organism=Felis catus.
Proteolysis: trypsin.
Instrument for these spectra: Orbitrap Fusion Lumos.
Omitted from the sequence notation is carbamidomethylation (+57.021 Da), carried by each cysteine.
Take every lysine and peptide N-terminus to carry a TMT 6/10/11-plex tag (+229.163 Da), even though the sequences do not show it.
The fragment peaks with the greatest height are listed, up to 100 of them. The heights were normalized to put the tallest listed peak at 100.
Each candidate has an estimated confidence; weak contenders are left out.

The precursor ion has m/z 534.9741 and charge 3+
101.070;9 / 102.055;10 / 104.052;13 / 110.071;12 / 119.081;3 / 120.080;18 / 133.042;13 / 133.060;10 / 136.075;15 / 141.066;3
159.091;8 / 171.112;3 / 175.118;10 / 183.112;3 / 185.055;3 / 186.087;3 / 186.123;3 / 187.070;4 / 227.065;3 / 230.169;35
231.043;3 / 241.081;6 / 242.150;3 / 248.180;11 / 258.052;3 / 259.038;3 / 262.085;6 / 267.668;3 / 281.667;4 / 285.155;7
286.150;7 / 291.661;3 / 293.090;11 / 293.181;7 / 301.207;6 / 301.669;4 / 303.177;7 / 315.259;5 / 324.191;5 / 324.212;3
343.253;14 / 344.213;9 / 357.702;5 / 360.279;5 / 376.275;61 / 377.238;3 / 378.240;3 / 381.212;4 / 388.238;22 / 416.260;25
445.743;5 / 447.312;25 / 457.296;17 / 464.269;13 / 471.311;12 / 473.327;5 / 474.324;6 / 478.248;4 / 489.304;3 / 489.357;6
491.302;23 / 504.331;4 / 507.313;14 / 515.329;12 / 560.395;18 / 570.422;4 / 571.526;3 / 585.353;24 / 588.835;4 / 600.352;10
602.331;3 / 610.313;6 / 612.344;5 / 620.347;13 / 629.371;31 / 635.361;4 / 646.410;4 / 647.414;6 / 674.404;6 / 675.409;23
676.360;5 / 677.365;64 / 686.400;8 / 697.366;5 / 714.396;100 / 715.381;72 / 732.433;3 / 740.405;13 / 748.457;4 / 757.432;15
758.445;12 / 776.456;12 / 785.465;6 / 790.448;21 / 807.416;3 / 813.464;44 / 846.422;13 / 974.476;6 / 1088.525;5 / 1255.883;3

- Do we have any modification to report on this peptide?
  Modifications to report: none.

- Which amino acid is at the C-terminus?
  It is lysine (K).

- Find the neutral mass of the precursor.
  M = (m/z − 1.00728) × 3 = 1601.900 Da.

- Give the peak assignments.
  376.28 → y(1)+
491.30 → y(2)+
620.35 → y(3)+
677.37 → y(4)+
790.45 → y(5)+
344.21 → b(1)+
457.30 → b(2)+
585.35 → b(3)+
714.40 → b(4)+
813.46 → b(5)+
602.33 → y(3)-H2O+
301.67 → y(3)-H2O++
697.37 → b(4)-NH3+
686.40 → a(4)+
785.47 → a(5)+
101.07 → imm(Q)
102.06 → imm(E)
230.17 → cleaved tag

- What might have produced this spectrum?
  * NLQEVLGEDK (prob. 99%)